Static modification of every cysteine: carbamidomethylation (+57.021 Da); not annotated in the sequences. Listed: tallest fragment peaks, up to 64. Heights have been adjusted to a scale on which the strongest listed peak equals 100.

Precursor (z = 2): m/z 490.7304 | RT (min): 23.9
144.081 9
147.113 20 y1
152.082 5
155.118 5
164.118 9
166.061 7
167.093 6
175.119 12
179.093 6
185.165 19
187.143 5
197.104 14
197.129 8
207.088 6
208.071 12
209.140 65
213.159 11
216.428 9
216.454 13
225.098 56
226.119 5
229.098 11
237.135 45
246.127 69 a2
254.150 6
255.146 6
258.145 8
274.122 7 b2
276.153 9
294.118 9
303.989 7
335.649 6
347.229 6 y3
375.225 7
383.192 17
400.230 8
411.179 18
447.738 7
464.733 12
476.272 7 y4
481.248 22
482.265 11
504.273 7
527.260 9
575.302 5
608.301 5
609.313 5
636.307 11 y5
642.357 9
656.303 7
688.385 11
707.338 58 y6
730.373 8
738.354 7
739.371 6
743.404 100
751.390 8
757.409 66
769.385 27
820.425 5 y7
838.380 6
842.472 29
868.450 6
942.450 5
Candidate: CIACETVK
Estimated confidence: 99%
Could also be: n/a
PTMs: only the fixed ones
Elemental formula: C39H69N11O14S2
Monoisotopic mass: 979.4467 Da
Mass error: -0.4 ppm
Bonds covered: 6 of 7
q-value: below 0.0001
Protein: Nuclear pore complex protein Nup153 (NUP153, A0A3Q1MAS6)
Protein positions: 874-881
Protein's organism: Bos taurus
Neutral mass: 979.446 Da
Probable co-eluting peptide: HVTLEQPR/2 at m/z 490.27, with y1 175.119, b2 237.135, y3 400.230, y5 642.357, y6 743.404, y7 842.472

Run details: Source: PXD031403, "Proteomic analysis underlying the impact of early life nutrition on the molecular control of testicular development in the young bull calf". The biological source of the sample is Bos taurus. Sample conditions: material: testes parenchyma. Digest: trypsin. MS/MS on Q Exactive, fragmentation by HCD.